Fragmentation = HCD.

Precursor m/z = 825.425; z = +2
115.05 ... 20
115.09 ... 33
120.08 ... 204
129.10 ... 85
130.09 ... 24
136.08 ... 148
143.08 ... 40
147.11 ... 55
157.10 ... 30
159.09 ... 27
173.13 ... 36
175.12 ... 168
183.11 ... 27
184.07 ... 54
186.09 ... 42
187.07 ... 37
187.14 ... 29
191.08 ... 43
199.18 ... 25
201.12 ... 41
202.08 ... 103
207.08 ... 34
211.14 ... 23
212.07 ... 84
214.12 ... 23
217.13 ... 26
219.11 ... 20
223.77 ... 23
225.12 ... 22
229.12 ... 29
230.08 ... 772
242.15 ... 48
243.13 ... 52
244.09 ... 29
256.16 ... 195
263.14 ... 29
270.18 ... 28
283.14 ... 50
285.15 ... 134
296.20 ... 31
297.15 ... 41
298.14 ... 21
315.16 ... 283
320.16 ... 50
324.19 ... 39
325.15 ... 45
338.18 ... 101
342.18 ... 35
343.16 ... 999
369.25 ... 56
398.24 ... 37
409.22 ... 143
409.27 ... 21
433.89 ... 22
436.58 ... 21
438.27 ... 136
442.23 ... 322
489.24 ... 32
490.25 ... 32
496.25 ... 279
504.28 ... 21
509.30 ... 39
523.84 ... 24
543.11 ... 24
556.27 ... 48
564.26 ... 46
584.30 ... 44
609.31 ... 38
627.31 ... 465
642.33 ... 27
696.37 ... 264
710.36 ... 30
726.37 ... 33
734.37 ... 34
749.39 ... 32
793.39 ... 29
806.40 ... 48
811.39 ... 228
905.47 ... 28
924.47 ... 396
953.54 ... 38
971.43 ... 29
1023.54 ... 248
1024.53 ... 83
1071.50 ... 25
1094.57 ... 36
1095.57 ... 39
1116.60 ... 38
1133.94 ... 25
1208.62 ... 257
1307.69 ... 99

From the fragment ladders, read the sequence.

With m/z 825.425 and charge 2+, the precursor has a neutral mass of 1648.835 Da.

Beginning at water plus a proton (19.018), read the y ions from the C-terminus:
y1 175.12: +156.10 = R
y2 338.18: +163.06 = Y
y3 409.22: +71.04 = A
y4 496.25: +87.03 = S
y6 696.37: +200.12 = possibly L/I + S, or T + V (order not shown)
y7 811.39: +115.02 = D
y8 924.47: +113.08 = L/I
y9 1023.54: +99.07 = V
y10 1094.57: +71.03 = A
y11 1208.62: +114.05 = N
y12 1307.69: +99.07 = V
Taking the last y ion from MH+ leaves 342.15 = a gap, left open

From the N-terminus, the b series, with one proton (1.007) as its origin:
b2 230.08: +229.07 = possibly D + N (order not shown)
b3 343.16: +113.08 = L/I
b4 442.23: +99.07 = V
b5 556.27: +114.04 = N
b6 627.31: +71.04 = A
b7 726.37: +99.06 = V

Combined: [229.07]LVNAVLD[200.12]SAYR. These steps give only the mass of each gap. Read L as L or I.

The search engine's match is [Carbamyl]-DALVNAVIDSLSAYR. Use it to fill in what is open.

The gap of 229.07 is [Carbamyl]-DA, calculated 229.070.
The gap of 200.12 is SL, calculated 200.116.
Its calculated mass is 1648.842 Da, and the precursor gives 1648.835.

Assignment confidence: 99%
Peak annotations:
ion	m/z
Imm-Y	136.08
int SL-CO	173.13
y1	175.12
int SL-H2O	183.11
int NA	186.09
int SL	201.12
a2	202.08
b2-H2O	212.07
int VN	214.12
int ID	229.12
b2	230.08
int VNA	285.15
a3	315.16
b3-H2O	325.15
y2	338.18
b3	343.16
y3	409.22
b4	442.23
y4	496.25
b5	556.27
b6	627.31
y6	696.37
b7	726.37
y7	811.39
y8	924.47
y9	1023.54
y10	1094.57
y10 13C	1095.57
y11	1208.62
y12	1307.69